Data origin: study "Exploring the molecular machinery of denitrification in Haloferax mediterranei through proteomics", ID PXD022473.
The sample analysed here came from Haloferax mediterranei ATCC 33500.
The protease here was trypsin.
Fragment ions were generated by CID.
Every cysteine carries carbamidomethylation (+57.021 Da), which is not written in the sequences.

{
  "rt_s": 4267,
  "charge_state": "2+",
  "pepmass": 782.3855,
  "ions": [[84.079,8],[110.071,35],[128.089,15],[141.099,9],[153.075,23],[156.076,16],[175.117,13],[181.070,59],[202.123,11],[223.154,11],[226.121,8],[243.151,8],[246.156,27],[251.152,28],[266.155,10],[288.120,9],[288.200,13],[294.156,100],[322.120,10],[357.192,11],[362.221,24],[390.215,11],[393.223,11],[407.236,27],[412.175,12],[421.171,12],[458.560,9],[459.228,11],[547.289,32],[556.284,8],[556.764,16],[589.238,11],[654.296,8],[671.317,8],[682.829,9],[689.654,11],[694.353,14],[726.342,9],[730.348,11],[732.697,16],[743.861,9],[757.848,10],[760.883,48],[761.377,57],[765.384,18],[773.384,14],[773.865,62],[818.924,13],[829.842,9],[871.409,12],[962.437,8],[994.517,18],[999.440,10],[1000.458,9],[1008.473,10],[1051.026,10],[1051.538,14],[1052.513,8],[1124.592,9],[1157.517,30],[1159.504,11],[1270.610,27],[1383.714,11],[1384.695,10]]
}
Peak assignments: {"y1": 175.117, "y2": 246.156, "y3": 393.223, "y4": 556.284, "y5": 671.317, "y8": 999.440, "y10": 1157.517, "y11": 1270.610, "y12": 1383.714, "b1": 181.070, "b2": 294.156, "b3": 407.236, "b6": 694.353, "b7": 765.384, "b9": 1008.473, "y5-NH3": 654.296, "b5-H2O": 547.289, "a1": 153.075, "parent-H2O²⁺": 773.384, "parent-NH3²⁺": 773.865, "internal SAE": 288.120, "imm(H)": 110.071}
Top candidate: (carb)-HLLSAEAQDYFAR (highly likely, 85%)
Calculated monoisotopic mass: 1562.7478 Da | Mass error: +5.6 ppm | Explained intensity: 49% | Source protein: ABC-type iron(III) transport system,substrate-binding protein (sfuA, I3R5I9) | Taxon: Haloferax mediterranei | Measured neutral mass: 1562.756 Da | Residues the ladder does not order: S4-A5